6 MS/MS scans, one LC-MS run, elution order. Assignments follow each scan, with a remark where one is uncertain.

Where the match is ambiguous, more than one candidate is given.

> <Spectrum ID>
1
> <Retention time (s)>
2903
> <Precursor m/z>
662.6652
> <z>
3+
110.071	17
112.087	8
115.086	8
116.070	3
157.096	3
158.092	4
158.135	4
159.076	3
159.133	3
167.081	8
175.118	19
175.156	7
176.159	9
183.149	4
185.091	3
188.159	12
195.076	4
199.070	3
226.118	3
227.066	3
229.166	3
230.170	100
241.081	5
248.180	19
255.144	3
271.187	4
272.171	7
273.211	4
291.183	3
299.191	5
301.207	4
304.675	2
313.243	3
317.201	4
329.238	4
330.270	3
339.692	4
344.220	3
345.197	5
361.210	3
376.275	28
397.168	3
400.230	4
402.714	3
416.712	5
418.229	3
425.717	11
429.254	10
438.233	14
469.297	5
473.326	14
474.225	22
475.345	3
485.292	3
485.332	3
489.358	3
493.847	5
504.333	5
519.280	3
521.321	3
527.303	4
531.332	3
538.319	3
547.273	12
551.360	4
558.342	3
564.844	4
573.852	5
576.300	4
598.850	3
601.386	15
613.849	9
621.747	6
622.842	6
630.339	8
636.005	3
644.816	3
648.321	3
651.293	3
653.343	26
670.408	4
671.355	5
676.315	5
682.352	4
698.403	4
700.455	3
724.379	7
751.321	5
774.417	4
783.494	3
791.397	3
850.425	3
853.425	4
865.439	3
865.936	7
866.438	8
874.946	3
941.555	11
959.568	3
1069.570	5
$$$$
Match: (tmt)-MGEERNSAIS(ph)PQK(tmt) at M+1 0.85; else (tmt)-MGEERN(deam)S(ph)AISPQK(tmt) 0.05
Share of listed intensity explained: 31%
Peaks accounted for (first sequence):
376.28: y1 +K(tmt)
504.33: y2 +Q
601.39: y3 +P
361.21: b1 +(tmt)-M
418.23: b2 +G
547.27: b3 +E
676.32: b4 +E
416.71: b5++ +R
670.41: y4-H3PO4
783.49: y5-H3PO4
941.56: y7-H3PO4
519.28: a3
648.32: a4
112.09: imm. R-NH3
230.17: tag ion

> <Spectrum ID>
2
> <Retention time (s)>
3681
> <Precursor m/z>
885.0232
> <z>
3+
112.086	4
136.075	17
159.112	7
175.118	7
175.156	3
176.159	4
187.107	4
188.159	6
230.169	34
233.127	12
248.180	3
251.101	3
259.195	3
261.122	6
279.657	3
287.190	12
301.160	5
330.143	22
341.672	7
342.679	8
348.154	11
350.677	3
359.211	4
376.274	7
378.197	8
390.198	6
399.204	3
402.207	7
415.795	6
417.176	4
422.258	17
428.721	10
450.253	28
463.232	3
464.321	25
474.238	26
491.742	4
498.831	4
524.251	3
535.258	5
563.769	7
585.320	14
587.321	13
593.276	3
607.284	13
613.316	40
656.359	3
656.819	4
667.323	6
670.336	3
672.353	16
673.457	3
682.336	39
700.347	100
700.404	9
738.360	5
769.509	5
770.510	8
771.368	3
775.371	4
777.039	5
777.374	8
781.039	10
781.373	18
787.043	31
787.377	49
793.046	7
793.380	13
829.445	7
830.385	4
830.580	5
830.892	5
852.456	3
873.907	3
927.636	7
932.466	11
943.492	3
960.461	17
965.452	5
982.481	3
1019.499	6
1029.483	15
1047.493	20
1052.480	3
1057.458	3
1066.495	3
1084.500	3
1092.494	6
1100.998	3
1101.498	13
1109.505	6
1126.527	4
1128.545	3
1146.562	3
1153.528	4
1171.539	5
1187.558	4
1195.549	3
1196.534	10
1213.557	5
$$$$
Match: (tmt)-GYYSPYSVSGS(ph)GSTAGS(ph)RTGS(ph)R 0.25; else (tmt)-GYYSPYSVS(ph)GS(ph)GSTAGSRTGS(ph)R 0.20; else (tmt)-GYYSPYSVSGS(ph)GS(ph)TAGSRTGS(ph)R 0.15; else (tmt)-GYYSPYSVSGS(ph)GST(ph)AGSRTGS(ph)R 0.15
Peaks accounted for (first sequence):
175.12: y1 +R
287.19: b1 +(tmt)-G
450.25: b2 +Y
613.32: b3 +Y
700.35: b4 +S
960.46: b6 +PY
1047.49: b7 +S
1146.56: b8 +V
301.16: y3-H3PO4
402.21: y4-H3PO4
279.66: y5-H3PO4++
682.34: b4-H2O
1029.48: b7-H2O
1128.55: b8-H2O
259.20: a1
422.26: a2
585.32: a3
672.35: a4
932.47: a6
1019.50: a7
330.14: YSP-H2O internal
348.15: YSP internal
112.09: imm. R-NH3
136.08: imm. Y
230.17: tag ion

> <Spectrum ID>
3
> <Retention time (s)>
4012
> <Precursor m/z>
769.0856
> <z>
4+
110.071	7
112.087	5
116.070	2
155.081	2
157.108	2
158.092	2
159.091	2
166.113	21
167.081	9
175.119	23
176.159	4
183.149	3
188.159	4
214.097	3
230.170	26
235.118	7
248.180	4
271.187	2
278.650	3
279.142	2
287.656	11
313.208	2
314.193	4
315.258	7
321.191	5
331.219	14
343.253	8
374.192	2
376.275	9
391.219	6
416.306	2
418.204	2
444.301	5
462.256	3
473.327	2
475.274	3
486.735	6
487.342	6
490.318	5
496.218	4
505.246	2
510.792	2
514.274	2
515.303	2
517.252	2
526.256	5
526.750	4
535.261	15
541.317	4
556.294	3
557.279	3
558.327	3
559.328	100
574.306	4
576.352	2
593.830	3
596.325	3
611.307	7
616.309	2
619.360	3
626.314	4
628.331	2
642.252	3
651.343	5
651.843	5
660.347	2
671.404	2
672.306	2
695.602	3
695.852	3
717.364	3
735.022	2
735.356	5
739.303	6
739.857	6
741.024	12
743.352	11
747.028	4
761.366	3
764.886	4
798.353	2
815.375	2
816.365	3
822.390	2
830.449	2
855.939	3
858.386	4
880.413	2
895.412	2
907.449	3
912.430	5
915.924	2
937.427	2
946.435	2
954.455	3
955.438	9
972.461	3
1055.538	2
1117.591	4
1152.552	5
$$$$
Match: (tmt)-LTDPHRAPS(ph)DTGS(ph)LS(ph)PPWDQDRR 0.60; else (tmt)-LTDPHRAPS(ph)DT(ph)GSLS(ph)PPWDQDRR 0.25; else (tmt)-LTDPHRAPSDT(ph)GS(ph)LS(ph)PPWDQDRR 0.10
Peaks accounted for (first sequence):
175.12: y1 +R
331.22: y2 +R
166.11: y2++
574.31: y4 +QD
287.66: y4++
972.46: y7 +PWD
486.74: y7++
535.26: y8++ +P
343.25: b1 +(tmt)-L
444.30: b2 +T
559.33: b3 +D
475.27: b6++ +PHR
510.79: b7++ +A
157.11: y1-H2O
158.09: y1-NH3
313.21: y2-H2O
314.19: y2-NH3
556.29: y4-H2O
557.28: y4-NH3
278.65: y4-H2O++
279.14: y4-NH3++
672.31: y5-NH3
858.39: y6-NH3
954.46: y7-H2O
955.44: y7-NH3
526.26: y8-H2O++
526.75: y8-NH3++
626.31: y10-H3PO4++
541.32: b3-H2O
593.83: b9-H3PO4++
651.34: b10-H3PO4++
315.26: a1
416.31: a2
235.12: PH internal
391.22: PHR internal
462.26: PHRA internal
496.22: PPWD internal
642.25: PWDQD internal
739.30: PPWDQD internal
798.35: PWDQDR internal
110.07: imm. H
112.09: imm. R-NH3
159.09: imm. W
230.17: tag ion
651.84: b10-H3PO4++ iso1

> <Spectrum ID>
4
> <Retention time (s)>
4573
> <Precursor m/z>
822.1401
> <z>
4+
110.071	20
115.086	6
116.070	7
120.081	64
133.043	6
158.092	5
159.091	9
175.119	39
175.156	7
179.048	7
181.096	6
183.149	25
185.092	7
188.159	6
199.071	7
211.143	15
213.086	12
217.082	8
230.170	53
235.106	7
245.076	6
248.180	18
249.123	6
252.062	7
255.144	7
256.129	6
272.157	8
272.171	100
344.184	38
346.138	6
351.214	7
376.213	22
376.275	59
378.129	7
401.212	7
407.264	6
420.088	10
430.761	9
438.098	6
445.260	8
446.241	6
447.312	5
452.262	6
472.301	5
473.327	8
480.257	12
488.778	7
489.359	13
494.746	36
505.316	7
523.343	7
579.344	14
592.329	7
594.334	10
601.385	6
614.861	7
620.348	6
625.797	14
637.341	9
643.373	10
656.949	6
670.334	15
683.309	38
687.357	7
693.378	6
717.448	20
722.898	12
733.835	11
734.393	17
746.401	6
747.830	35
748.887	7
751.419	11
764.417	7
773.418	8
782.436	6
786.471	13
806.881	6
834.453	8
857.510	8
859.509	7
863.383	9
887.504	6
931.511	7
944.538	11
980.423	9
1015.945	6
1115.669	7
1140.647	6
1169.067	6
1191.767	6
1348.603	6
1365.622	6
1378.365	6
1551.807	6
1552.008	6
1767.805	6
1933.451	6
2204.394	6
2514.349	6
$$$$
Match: (tmt)-GREDVSNFDDEFTSEAPILT(ph)PPREPR at M+2 0.90
Share of listed intensity explained: 38%
Peaks accounted for:
175.12: y1 +R
272.17: y2 +P
401.21: y3 +E
751.42: y6 +PPR
376.21: y6++
687.36: b4
344.18: b4++
158.09: y1-NH3
255.14: y2-NH3
637.34: y5-NH3
734.39: y6-NH3
834.45: y7-H3PO4
579.34: y10-H3PO4++
614.86: y11-H3PO4++
722.90: y13-H3PO4++
773.42: y14-H3PO4++
670.33: b4-NH3
351.21: PPR internal
378.13: FDD internal
480.26: PPRE internal
120.08: imm. F
230.17: tag ion

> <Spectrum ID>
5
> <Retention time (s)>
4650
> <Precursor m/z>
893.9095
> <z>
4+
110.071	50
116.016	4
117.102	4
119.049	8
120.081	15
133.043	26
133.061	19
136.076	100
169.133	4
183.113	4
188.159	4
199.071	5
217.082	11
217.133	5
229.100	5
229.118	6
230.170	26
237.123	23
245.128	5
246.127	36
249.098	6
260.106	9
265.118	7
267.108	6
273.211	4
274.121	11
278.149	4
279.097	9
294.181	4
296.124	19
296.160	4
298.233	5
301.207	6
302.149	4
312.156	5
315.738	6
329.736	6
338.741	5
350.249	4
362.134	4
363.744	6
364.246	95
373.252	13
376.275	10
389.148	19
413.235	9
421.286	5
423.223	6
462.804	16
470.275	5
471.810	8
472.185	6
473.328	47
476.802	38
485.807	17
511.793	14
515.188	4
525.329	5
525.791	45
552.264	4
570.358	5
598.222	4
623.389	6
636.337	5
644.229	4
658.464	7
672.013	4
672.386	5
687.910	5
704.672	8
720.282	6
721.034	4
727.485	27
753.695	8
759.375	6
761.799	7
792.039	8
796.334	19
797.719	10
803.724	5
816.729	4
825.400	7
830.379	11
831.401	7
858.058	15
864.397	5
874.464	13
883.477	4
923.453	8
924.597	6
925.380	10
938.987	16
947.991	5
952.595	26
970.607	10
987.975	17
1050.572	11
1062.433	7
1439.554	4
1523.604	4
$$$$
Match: (tmt)-AK(tmt)S(ph)PQPPVEEEDEHFDDTVVC(cam)LDTYN 0.99
Share of listed intensity explained: 66%; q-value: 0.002; Specificity: one end was not made by the enzyme
Peaks accounted for:
133.06: y1 +N
296.12: y2 +Y
301.21: b1 +(tmt)-A
658.46: b2 +K(tmt)
329.74: b2++
413.24: b3++ +S(ph)
1050.57: b5 +PQ
525.79: b5++
923.45: b12++
987.98: b13++ +E
704.67: b14+++ +H
753.70: b15+++ +F
792.04: b16+++ +D
830.38: b17+++ +D
279.10: y2-NH3
727.49: b3-H3PO4
364.25: b3-H3PO4++
952.60: b5-H3PO4
476.80: b5-H3PO4++
525.33: b6-H3PO4++
623.39: b8-H3PO4++
687.91: b9-H3PO4++
874.46: b12-H3PO4++
938.99: b13-H3PO4++
273.21: a1
199.07: DT-H2O internal
217.08: DT internal
229.12: VE internal
237.12: TY-CO internal
246.13: C(cam)L-CO internal
249.10: EH-H2O internal
260.11: VC(cam) internal
265.12: TY internal
267.11: EH internal
274.12: C(cam)L internal
294.18: PPV internal
389.15: C(cam)LD internal
423.22: PPVE internal
515.19: HFDD internal
552.26: PPVEE internal
110.07: imm. H
120.08: imm. F
133.04: imm. C(cam)
136.08: imm. Y
230.17: tag ion

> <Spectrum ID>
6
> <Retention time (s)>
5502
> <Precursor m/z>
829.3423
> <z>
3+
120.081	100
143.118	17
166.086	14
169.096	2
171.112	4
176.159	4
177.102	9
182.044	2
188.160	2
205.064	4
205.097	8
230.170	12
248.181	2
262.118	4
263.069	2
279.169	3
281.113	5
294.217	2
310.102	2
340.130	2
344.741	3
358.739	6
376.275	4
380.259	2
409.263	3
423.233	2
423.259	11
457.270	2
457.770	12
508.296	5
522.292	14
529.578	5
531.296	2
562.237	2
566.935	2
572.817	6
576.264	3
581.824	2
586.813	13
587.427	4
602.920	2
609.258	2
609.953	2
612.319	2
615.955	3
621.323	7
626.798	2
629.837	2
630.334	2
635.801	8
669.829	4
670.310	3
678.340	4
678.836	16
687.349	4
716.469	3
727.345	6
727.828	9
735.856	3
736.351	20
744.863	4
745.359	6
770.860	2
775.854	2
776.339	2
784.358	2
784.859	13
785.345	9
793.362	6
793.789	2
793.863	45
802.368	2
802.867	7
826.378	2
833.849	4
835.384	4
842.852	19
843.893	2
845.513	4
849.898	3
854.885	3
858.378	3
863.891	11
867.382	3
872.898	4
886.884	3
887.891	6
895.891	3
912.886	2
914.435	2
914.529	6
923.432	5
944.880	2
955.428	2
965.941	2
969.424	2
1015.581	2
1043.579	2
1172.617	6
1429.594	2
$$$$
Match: no confident match

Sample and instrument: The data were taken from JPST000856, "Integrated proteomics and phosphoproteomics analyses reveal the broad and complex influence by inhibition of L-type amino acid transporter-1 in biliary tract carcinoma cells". Material from Homo sapiens was analysed. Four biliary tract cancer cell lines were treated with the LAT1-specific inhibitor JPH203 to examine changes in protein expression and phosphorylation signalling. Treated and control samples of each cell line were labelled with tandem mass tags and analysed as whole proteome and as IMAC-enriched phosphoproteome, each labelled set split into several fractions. The peptides come from proteins digested with trypsin. MS instrument: Q Exactive.